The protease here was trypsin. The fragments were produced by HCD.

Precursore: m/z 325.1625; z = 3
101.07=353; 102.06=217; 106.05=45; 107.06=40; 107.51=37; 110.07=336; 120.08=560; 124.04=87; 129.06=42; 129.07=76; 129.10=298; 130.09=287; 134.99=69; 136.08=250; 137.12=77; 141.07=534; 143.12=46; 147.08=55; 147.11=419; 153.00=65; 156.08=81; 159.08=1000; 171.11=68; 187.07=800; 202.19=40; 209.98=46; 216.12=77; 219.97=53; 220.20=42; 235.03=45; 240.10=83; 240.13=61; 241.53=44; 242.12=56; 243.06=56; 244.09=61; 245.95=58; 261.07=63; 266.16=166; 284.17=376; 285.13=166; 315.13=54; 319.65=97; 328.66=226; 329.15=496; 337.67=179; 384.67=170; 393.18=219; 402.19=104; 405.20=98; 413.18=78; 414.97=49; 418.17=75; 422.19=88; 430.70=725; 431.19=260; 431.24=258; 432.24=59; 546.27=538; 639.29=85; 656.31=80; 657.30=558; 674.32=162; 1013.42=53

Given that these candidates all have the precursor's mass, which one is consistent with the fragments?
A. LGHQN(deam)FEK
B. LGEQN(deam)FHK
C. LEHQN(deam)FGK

Option B: LGEQN(deam)FHK. b and y ions matched in the spectrum: 4 for A, 10 for B and 2 for C.

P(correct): 0.99
Identified fragments:
147.11	y(1)
284.17	y(2)
431.24	y(3)
216.12	y(3)++
546.27	y(4)
674.32	y(5)
337.67	y(5)++
402.19	y(6)++
430.70	y(7)++
171.11	b(2)
129.10	y(1)-H2O
130.09	y(1)-NH3
266.16	y(2)-H2O
657.30	y(5)-NH3
329.15	y(5)-NH3++
393.18	y(6)-H2O++
422.19	y(7)-NH3++
143.12	a(2)
159.08	internal-GE-CO
187.07	internal-GE
244.09	internal-QN(deam)
285.13	internal-FH
315.13	internal-GEQ
101.07	imm(Q)
102.06	imm(E)
110.07	imm(H)
120.08	imm(F)